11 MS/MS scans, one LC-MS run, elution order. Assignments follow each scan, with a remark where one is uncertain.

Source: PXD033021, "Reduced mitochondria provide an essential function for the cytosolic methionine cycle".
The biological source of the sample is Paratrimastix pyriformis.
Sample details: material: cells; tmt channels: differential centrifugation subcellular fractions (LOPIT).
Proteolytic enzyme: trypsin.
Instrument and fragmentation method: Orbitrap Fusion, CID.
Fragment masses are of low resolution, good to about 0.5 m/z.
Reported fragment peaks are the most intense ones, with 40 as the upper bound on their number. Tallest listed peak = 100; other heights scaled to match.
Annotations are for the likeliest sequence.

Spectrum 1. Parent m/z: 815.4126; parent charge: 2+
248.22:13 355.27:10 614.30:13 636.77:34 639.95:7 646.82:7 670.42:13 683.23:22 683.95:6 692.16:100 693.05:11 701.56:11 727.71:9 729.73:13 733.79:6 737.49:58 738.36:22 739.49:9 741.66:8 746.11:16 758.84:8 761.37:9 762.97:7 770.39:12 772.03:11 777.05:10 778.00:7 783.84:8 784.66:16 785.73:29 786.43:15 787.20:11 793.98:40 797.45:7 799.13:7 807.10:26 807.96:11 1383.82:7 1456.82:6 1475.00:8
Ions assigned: no assignments
Best match: not identified

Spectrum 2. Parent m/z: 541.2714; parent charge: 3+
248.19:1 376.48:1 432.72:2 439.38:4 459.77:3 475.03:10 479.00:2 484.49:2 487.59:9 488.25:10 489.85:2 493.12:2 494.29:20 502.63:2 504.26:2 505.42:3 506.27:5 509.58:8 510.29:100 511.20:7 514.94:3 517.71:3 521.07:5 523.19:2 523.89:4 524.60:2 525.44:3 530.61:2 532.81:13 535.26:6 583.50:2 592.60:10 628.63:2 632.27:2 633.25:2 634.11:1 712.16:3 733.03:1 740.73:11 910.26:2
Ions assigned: no assignments
Best match: no peptide assigned

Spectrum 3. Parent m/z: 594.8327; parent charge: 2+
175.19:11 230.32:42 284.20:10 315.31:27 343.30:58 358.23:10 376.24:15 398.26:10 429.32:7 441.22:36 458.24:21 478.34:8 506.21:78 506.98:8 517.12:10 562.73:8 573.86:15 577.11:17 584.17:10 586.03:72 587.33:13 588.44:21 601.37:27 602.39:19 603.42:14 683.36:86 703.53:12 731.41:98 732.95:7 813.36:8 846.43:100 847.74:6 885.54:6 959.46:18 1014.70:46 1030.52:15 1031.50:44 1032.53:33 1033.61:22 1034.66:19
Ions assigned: 175.19 = y1 | 315.31 = a1 | 343.30 = b1 | 458.24 = b2 | 586.03 = parent-18^2 | 587.33 = b3 | 602.39 = y4 | 731.41 = y5 | 846.43 = y6 | 1014.70 = b6
Best match: (tmt)-IDEQLWR 45%

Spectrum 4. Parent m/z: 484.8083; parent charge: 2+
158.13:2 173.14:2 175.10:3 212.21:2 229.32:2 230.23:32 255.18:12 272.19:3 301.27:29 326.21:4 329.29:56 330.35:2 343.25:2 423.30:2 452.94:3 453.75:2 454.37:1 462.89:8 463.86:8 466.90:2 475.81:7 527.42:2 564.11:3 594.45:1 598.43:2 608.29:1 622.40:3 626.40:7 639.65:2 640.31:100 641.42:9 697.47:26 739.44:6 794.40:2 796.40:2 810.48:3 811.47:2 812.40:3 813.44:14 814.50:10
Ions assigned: 175.10 = y1 | 255.18 = y2-17 | 272.19 = y2 | 301.27 = a1 | 326.21 = y3-17 | 329.29 = b1 | 343.25 = y3 | 475.81 = parent-18^2 | 527.42 = b3 | 622.40 = y6-18 | 626.40 = b4 | 640.31 = y6 | 641.42 = y6 iso1 | 697.47 = b5
Best match: (tmt)-VPTVAPR 85%
Modified residues: a TMT 6/10/11-plex tag on the N-terminus | Molecular formula: C41[13C]4H78N11[15N]O11 | Calculated monoisotopic mass: 967.6018 Da | Precursor mass error: +0.3 ppm

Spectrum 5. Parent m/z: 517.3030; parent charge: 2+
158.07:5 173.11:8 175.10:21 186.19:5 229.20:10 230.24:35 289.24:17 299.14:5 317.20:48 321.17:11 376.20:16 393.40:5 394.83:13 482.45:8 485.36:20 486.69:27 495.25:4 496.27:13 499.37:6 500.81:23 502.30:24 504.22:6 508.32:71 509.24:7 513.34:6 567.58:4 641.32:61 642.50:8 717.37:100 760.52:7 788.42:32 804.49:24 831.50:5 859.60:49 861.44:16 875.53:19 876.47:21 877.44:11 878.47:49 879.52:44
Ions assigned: 158.07 = y1-17 | 175.10 = y1 | 229.20 = y2-17 | 289.24 = a1 | 317.20 = b1 | 376.20 = y3-17 | 393.40 = y3 | 485.36 = a3 | 495.25 = b3-18 | 496.27 = b3-17 | 504.22 = y4-17 | 508.32 = parent-18^2 | 513.34 = b3 | 641.32 = b4 | 642.50 = b4 iso1 | 717.37 = y6 | 760.52 = a5 | 788.42 = b5 | 831.50 = a6 | 859.60 = b6
Best match: (tmt)-SPVQFAR 85%
Modified residues: a TMT 6/10/11-plex tag on the N-terminus | Molecular formula: C44[13C]4H77N12[15N]O12 | Calculated monoisotopic mass: 1032.5919 Da | Precursor mass error: -0.5 ppm

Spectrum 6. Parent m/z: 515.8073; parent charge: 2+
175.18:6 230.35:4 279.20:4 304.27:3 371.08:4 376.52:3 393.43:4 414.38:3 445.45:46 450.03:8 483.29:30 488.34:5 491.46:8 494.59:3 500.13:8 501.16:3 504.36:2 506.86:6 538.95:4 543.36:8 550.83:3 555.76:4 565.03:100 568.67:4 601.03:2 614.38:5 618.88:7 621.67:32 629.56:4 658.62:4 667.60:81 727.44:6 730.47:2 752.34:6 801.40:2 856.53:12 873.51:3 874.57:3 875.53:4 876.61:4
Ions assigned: 175.18 = y1 | 304.27 = y2 | 414.38 = b2 | 488.34 = y4 | 506.86 = parent-18^2 | 543.36 = b3 | 614.38 = b4 | 727.44 = b5 | 730.47 = y6 | 856.53 = b6
Best match: (tmt)-ALEALER 90%
Modified residues: a TMT 6/10/11-plex tag on the N-terminus | Molecular formula: C42[13C]4H80N11[15N]O14 | Calculated monoisotopic mass: 1029.6021 Da | Precursor mass error: -2.0 ppm

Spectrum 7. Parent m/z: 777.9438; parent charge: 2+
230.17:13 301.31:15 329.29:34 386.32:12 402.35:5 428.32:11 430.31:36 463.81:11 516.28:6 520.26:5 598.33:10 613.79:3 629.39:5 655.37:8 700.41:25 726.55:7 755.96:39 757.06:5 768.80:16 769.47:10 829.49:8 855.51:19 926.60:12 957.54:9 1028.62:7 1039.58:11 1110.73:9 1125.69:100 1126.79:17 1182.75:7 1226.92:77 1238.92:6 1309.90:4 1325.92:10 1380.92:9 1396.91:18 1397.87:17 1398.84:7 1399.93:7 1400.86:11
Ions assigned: no assignments
Best match: unassigned

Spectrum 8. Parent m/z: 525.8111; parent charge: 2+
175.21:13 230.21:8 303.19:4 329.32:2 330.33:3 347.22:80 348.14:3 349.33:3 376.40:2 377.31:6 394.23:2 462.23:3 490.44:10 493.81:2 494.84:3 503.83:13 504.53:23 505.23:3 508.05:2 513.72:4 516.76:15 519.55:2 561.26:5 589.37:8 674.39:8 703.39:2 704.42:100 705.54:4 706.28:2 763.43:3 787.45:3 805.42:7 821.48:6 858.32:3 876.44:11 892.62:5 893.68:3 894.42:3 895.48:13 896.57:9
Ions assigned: 175.21 = y1 | 347.22 = y3 | 377.31 = b1 | 490.44 = b2 | 516.76 = parent-18^2 | 561.26 = y5 | 589.37 = b3 | 674.39 = y6 | 704.42 = b4 | 705.54 = b4 iso1 | 787.45 = b5-18 | 805.42 = b5 | 876.44 = b6
Best match: (tmt)-FLVDTAR 95%
Modified residues: a TMT 6/10/11-plex tag on the N-terminus | Molecular formula: C45[13C]4H80N11[15N]O13 | Calculated monoisotopic mass: 1049.6072 Da | Precursor mass error: +0.4 ppm

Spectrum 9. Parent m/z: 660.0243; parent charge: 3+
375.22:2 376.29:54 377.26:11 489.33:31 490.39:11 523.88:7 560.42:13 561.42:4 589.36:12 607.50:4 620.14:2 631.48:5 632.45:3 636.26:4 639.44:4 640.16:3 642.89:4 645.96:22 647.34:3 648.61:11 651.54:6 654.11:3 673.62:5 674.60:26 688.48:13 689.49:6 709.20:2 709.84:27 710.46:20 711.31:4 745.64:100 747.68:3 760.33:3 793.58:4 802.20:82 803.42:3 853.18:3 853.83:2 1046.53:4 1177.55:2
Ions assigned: 376.29 = y1 | 377.26 = y1 iso1 | 489.33 = y2 | 490.39 = y2 iso1 | 523.88 = b8^2 | 560.42 = y3 | 561.42 = y3 iso1 | 589.36 = b9^2 | 631.48 = y4 | 632.45 = y4 iso1 | 645.96 = b10^2 or y11^2 | 674.60 = b11^2 | 688.48 = y5 | 689.49 = y5 iso1 | 709.84 = b12^2 | 745.64 = b13^2 | 802.20 = b14^2 | 1046.53 = b8 | 1177.55 = b9
Best match: (tmt)-VEDDASAEMLGAALK(tmt) 99%
Modified residues: a TMT 6/10/11-plex tag on the N-terminus and a TMT 6/10/11-plex tag on K15 | Molecular formula: C79[13C]8H146N18[15N]2O29S | Calculated monoisotopic mass: 1977.0494 Da | Precursor mass error: +0.8 ppm

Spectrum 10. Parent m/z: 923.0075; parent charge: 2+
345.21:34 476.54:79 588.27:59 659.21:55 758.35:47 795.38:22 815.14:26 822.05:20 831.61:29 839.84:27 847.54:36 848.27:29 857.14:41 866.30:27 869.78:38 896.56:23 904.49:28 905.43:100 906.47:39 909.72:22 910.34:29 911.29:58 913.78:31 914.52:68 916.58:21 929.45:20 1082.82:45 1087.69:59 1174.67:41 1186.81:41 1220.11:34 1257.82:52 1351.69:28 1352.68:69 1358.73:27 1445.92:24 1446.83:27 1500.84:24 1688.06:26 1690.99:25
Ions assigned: no assignments
Best match: not identified

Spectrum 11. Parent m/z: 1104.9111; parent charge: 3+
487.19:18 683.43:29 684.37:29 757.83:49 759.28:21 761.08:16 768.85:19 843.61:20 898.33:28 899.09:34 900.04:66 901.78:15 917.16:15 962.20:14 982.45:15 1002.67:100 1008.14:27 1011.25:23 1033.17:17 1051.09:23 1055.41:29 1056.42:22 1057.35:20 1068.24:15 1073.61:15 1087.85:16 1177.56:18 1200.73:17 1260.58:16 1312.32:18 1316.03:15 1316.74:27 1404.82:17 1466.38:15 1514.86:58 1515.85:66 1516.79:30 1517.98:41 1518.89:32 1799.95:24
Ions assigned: 487.19 = b3 | 683.43 = b5 | 757.83 = y14^2 | 843.61 = b15^2 | 898.33 = y17^2 | 900.04 = b16^2 | 1068.24 = y20-18^2 | 1316.03 = y25^2 | 1404.82 = b12 | 1514.86 = y14 | 1515.85 = y14 iso1 | 1517.98 = b13 | 1518.89 = b13 iso1
Best match: (tmt)-ASVPVPPDAPEDLPALPPLAAAC(cam)LEAC(cam)VSR 60%